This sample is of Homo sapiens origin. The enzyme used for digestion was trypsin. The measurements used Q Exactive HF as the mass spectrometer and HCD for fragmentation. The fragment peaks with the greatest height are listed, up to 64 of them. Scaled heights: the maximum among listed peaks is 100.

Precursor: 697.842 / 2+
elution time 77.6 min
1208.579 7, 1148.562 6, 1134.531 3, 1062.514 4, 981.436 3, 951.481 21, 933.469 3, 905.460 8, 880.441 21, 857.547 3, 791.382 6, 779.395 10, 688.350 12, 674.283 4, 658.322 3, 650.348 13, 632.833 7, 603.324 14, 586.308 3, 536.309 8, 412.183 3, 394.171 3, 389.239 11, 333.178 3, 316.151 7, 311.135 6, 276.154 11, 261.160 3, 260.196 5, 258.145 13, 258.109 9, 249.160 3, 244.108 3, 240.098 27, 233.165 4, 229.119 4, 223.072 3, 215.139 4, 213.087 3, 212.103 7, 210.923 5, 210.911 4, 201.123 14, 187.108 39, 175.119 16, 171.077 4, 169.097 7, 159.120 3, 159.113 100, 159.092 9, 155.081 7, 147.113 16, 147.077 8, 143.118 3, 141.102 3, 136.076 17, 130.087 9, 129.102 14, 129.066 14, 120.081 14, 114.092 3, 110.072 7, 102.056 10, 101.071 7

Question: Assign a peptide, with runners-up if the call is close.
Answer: SVEQATENFLEK
Confidence: secure, 99%
Close rivals: -

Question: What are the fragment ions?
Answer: y1 147.11, y2 276.15, y3 389.24, y4 536.31, y5 650.35, y6 779.40, y7 880.44, y8 951.48, y10 1208.58, b2 187.11, b3 316.15, y1-H2O 129.10, y1-NH3 130.09, y2-H2O 258.15, y8-H2O 933.47, y9-NH3 1062.51, b2-H2O 169.10, a2 159.11, int(VE-CO) 201.12, int(VE) 229.12, int(FL-CO) 233.17, int(EQ-H2O) 240.10, int(EQ) 258.11, int(FL) 261.16, imm Q 101.07, imm E 102.06, imm F 120.08

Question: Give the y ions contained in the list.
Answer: y1, y2, y3, y4, y5, y6, y7, y8 and y10.

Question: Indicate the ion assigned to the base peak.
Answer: Ion: a2. m/z: 159.113. Corresponds to the first 2 residues (SV), charge 1+, minus CO.

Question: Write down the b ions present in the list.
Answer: b2 and b3.